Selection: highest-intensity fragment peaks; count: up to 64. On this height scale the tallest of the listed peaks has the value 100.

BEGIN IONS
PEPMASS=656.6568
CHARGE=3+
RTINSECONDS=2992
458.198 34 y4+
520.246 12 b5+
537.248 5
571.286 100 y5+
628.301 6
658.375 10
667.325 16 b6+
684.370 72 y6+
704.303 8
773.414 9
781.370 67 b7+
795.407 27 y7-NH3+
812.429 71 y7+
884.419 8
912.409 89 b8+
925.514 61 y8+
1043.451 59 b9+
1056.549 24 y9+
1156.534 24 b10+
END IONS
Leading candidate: AHPDVFNMMLQILED[-18.0106]GR
Reliability: medium, 65%
Other candidates: AHPDVFNMMLQILE[-18.0106]DGR, very low, 25%
Same sequence; the site is what is uncertain.
Measured neutral mass: 1966.949 Da

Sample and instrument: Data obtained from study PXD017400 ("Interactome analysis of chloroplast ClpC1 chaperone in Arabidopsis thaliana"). Taxonomy: Arabidopsis thaliana. Experimental condition: material: rosette leaf, StrepTactin affinity eluate. Enzymatic digestion was performed using trypsin. Data acquired on Q Exactive.